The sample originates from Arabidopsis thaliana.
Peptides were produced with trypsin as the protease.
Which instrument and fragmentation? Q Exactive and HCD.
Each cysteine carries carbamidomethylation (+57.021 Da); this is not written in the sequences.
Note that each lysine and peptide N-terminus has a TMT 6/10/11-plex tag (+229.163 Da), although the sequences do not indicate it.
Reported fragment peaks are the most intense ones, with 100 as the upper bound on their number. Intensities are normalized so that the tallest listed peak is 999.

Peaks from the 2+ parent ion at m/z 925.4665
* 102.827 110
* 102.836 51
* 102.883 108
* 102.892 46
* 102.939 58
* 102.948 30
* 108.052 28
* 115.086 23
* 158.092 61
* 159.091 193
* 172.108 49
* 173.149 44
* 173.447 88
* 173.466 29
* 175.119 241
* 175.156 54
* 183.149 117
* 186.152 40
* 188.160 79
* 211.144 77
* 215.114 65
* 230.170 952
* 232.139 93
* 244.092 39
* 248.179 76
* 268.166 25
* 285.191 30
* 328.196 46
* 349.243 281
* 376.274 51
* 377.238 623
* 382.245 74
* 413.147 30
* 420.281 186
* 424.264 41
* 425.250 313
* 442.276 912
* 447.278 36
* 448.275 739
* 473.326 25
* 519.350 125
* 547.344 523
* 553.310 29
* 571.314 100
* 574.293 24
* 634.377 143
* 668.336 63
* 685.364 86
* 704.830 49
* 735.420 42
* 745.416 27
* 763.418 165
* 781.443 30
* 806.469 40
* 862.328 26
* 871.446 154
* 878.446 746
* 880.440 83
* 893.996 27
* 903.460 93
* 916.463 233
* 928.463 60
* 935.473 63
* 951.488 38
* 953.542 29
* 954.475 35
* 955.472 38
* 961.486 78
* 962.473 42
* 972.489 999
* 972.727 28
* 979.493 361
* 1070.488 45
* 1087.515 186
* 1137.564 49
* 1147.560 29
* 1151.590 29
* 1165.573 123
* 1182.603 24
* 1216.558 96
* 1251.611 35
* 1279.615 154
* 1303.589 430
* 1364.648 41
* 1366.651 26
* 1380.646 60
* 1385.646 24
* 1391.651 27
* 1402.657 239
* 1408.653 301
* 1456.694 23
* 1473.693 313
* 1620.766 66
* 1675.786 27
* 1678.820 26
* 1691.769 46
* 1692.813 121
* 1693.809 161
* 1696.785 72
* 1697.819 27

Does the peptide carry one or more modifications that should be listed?
No, none.

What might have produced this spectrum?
{"FAVSEDTWNEPLGR": "99%"}

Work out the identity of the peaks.
972.489 y8, 230.170 cleaved tag, 442.276 y4, 878.446 b6, 448.275 b2, 377.238 b1, 547.344 b3, 1303.589 y11, 979.493 b7, 425.250 y4-NH3, 1473.693 y13, 1408.653 b10, 349.243 a1, 175.119 y1, 1402.657 y12, 916.463 p-H2O 2+, 159.091 Imm-W, 420.281 a2, 1087.515 y9, 763.418 b5, 871.446 y7, 1279.615 b9, 634.377 b4, 519.350 a3, 1165.573 b8, 183.149 int. PL-CO, 571.314 y5, 1216.558 y10, 232.139 y2, 685.364 y6, 961.486 b7-H2O, 211.144 int. PL, 215.114 y2-NH3, 668.336 y6-NH3, 158.092 y1-NH3, 328.196 y3-NH3, 1070.488 y9-NH3, 735.420 a5, 424.264 y4-H2O, 244.092 int. NE, 955.472 y8-H2O M+1, 1251.611 a9, 954.475 y8-H2O, 1147.560 b8-H2O, 553.310 y5-H2O, 268.166 int. PLG

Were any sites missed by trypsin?
No missed cleavages.